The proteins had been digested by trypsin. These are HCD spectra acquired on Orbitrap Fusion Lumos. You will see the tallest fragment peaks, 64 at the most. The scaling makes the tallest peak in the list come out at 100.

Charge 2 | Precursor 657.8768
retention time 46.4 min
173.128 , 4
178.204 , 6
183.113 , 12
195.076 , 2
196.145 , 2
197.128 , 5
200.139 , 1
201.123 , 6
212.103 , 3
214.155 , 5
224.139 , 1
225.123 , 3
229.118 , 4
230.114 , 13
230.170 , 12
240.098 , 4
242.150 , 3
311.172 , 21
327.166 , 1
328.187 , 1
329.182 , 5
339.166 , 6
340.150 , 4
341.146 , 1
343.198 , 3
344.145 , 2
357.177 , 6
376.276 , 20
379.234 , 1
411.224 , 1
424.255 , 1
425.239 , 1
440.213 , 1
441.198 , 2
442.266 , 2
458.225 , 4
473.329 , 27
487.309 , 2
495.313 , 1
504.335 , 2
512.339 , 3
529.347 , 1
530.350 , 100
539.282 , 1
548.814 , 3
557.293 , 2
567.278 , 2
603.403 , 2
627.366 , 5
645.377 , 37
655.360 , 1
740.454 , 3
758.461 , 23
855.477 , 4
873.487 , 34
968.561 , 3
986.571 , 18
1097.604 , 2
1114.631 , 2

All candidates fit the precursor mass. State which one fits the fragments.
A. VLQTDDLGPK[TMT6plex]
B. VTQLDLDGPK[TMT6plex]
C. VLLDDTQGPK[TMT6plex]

Answer: B, VTQLDLDGPK[TMT6plex].

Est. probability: 99%
Fragment annotation: 173.128 a2+; 183.113 b2-H2O+; 201.123 b2+; 212.103 TQ-H2O internal; 214.155 QL-CO internal; 229.118 LD internal; 230.114 TQ internal; 230.170 intact tag; 242.150 QL internal; 311.172 b3-H2O+; 329.182 b3+; 343.198 TQL internal; 344.145 DLD internal; 357.177 QLD internal; 376.276 y1+; 424.255 b4-H2O+; 425.239 b4-NH3+; 442.266 b4+; 458.225 TQLD internal; 473.329 y2+; 512.339 y3-H2O+; 530.350 y3+; 539.282 b5-H2O+; 548.814 y8-H2O++; 557.293 b5+; 627.366 y4-H2O+; 645.377 y4+; 740.454 y5-H2O+; 758.461 y5+; 855.477 y6-H2O+; 873.487 y6+; 968.561 y7-H2O+; 986.571 y7+; 1097.604 y8-NH3+; 1114.631 y8+